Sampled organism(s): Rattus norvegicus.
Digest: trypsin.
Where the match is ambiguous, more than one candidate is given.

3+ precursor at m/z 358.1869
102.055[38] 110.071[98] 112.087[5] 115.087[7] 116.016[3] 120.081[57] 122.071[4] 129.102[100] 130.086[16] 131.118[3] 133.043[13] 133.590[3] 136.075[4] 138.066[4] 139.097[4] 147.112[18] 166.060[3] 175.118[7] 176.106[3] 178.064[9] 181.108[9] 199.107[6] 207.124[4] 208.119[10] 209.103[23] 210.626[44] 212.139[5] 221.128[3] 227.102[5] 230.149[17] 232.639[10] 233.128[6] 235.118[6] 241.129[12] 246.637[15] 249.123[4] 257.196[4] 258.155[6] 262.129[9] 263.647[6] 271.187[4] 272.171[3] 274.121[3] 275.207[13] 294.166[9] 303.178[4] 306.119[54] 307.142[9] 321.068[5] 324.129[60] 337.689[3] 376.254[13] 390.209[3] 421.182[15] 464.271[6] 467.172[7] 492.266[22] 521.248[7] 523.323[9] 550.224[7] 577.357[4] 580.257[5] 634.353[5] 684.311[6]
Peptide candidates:
#1 HADPEFTKK - 90%
Mods: none | Molecular formula: C48H73N13O15 | Calculated mass: 1071.5349 Da | Precursor error: +3.7 ppm | Share of listed intensity explained: 66% | Bond coverage: 7 of 8 | Stretches of unproven order: H1-A2
Peak assignments: y1 147.112 | y2 275.207 | y3 376.254 | y4 523.323 | b2 209.103 | b3 324.129 | b4 421.182 | b5 550.224 | y1-H2O 129.102 | y1-NH3 130.086 | y2-H2O 257.196 | y5-H2O 634.353 | b3-H2O 306.119 | a2 181.108 | internal PE-CO 199.107 | internal TK-H2O 212.139 | internal FT-CO 221.128 | internal PE 227.102 | internal TK 230.149 | internal FT 249.123 | immonium E 102.055 | immonium H 110.071 | immonium F 120.081